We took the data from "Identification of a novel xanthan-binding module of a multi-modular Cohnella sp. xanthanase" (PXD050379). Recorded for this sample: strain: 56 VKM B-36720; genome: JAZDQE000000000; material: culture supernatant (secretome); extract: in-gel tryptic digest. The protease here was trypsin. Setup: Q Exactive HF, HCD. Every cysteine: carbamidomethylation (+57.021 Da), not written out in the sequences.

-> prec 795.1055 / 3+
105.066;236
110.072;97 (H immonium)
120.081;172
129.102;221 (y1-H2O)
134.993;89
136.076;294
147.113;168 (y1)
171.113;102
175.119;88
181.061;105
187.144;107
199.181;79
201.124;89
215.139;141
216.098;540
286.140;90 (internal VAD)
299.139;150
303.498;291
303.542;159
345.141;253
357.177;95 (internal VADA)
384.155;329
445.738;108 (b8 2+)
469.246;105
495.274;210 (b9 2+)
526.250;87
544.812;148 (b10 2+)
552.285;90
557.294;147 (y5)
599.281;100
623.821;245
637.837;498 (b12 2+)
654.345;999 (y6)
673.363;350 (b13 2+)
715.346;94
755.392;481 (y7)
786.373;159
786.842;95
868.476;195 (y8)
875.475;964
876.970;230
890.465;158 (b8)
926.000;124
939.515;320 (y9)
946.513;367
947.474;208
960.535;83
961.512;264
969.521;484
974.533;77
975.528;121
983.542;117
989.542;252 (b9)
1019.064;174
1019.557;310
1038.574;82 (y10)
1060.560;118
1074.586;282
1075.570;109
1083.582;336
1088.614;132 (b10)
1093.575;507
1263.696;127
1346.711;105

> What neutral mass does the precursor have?
Neutral mass = 3 × (m/z − 1.00728) = 2382.295 Da.

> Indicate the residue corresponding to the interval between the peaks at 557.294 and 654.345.
Between the peaks lies a gap of 97.051, matching proline (P), for which the residue mass is 97.053.

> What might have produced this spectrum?
VPTHLLNDVVADAVAITPPPTDK (99%)

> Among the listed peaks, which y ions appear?
y1, y5, y6, y7, y8, y9 and y10.

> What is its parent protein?
GTPase Der (der, A0ABT6THY6, Cohnella hashimotonis), residues 355 to 377.